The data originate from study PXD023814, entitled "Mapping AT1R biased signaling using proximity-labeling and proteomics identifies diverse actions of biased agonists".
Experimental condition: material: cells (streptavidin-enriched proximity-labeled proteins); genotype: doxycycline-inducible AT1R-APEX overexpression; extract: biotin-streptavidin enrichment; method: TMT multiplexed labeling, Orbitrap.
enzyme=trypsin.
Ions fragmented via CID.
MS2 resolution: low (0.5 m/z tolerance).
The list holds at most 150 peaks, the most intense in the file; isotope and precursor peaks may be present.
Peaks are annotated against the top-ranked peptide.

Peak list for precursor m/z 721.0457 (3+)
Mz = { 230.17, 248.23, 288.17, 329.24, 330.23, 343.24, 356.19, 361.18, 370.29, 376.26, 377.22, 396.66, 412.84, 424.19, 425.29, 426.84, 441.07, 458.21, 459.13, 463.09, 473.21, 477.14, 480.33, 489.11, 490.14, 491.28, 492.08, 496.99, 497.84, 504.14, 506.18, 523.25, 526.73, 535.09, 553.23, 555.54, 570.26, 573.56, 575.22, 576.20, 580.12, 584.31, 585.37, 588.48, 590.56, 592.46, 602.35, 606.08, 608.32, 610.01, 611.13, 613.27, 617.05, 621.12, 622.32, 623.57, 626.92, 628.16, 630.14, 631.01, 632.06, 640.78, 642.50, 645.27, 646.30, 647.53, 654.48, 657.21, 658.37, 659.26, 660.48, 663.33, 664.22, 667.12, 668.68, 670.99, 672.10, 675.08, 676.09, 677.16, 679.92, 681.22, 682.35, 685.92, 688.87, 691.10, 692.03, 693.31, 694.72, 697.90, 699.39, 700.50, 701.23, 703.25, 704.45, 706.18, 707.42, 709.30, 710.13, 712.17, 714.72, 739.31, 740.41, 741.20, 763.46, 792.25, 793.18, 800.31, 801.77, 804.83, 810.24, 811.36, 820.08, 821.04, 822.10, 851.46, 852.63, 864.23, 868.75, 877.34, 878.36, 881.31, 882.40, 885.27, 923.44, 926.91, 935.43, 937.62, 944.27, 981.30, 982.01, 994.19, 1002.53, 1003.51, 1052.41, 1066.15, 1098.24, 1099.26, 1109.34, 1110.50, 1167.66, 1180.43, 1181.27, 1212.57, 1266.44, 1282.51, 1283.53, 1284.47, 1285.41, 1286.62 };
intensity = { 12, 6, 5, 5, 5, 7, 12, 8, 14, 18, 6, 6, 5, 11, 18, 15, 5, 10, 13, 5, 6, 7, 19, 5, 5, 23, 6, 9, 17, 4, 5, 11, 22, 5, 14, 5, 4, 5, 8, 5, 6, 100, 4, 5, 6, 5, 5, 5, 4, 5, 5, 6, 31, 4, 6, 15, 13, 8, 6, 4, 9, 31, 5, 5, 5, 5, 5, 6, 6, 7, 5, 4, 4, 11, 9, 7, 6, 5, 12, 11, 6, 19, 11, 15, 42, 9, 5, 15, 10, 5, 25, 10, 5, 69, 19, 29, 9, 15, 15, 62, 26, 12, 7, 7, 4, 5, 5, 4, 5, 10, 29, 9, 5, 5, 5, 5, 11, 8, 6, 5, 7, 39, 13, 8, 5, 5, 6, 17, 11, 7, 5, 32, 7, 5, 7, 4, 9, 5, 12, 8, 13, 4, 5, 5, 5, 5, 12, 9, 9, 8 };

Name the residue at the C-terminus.
Arginine (R).

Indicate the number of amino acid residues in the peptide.
Peptide length = 17 residues.

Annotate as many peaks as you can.
584.31 -> b9 2+, 712.17 -> y12 2+, 881.31 -> y7, 994.19 -> b16 2+ or y8, 640.78 -> b10 2+, 810.24 -> y6, 491.28 -> b7 2+, 526.73 -> b8 2+, 681.22 -> y5, 425.29 -> y3, 497.84 -> y8 2+, 426.84 -> b6 2+, 553.23 -> y4, 370.29 -> b5 2+, 882.40 -> y7 isotope, 1109.34 -> y9, 676.09 -> b11 2+, 739.31 -> b5, 523.25 -> b3, 682.35 -> y5 isotope, 424.19 -> b2, 804.83 -> b13 2+, 811.36 -> y6 isotope, 575.22 -> b9-H2O 2+, 1110.50 -> y9 isotope, 981.30 -> b7, 1052.41 -> b8, 288.17 -> y2, 1180.43 -> y10

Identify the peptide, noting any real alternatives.
(+229.16)-GHVSELEADLAEQQHLR
Conf.: confident, 99%

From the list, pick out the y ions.
y2, y3, y4, y5, y6, y7, y8, y9, y10 and y12.

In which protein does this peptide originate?
Huntingtin-interacting protein 1 (HIP1, O00291), residues 407 to 423.

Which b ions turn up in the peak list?
b2, b3, b5, b6, b7, b8, b9, b10, b11 and b13.

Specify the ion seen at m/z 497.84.
The ion at m/z 497.84 is y8 2+, corresponding to the last 8 residues (LAEQQHLR), charge 2+.